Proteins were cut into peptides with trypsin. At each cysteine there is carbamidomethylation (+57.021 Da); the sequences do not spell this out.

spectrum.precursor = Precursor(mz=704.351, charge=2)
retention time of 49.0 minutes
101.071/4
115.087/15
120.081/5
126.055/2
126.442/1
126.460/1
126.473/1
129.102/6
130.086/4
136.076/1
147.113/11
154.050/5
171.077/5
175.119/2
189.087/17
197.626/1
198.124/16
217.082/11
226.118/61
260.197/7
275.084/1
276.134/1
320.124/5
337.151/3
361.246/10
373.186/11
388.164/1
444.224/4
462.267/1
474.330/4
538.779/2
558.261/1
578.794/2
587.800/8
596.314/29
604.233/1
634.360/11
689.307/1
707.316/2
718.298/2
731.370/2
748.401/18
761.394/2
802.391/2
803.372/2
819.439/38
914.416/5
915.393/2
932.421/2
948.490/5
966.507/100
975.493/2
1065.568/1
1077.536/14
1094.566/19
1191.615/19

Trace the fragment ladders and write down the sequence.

The neutral mass is 1406.687 Da for the 2+ precursor at m/z 704.351.

In the y series, reading runs from the C-terminus and begins at water plus a proton (19.018):
y1 147.113: +128.095 = K
y2 260.197: +113.084 = L/I
y3 361.246: +101.049 = T
y4 474.330: +113.084 = L/I
y5 634.360: +160.030 = C(+57.02)
y6 748.401: +114.041 = N
y7 819.439: +71.038 = A
y8 966.507: +147.068 = F
y9 1094.566: +128.059 = Q
y10 1191.615: +97.049 = P
The whole peptide (MH+) lies 216.08 above the last y ion, matching a gap, perhaps D + T, or E + S

What the steps support is [216.08 Da]PQFANCLTLK; they leave the rest open. Read L as L or I.

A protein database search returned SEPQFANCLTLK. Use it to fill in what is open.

- SE: calculated 216.075, observed 216.08
Total: 1406.686 Da calculated, 1406.687 Da from the precursor.

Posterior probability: 99%
Labelled peaks:
- y1, 147.113
- y2, 260.197
- y3, 361.246
- y4, 474.330
- y5, 634.360
- y6, 748.401
- y7, 819.439
- y8, 966.507
- y9, 1094.566
- y10, 1191.615
- y10++, 596.314
- b2, 217.082
- y1-H2O, 129.102
- y1-NH3, 130.086
- y6-NH3, 731.370
- y8-H2O, 948.490
- y9-NH3, 1077.536
- y9-H2O++, 538.779
- y10-NH3++, 587.800
- a2, 189.087
- internal PQ-CO, 198.124
- internal PQ, 226.118
- internal QF, 276.134
- internal PQF, 373.186
- internal NCL, 388.164
- internal PQFA, 444.224
- internal PQFANC, 718.298
- immonium Q, 101.071
- immonium F, 120.081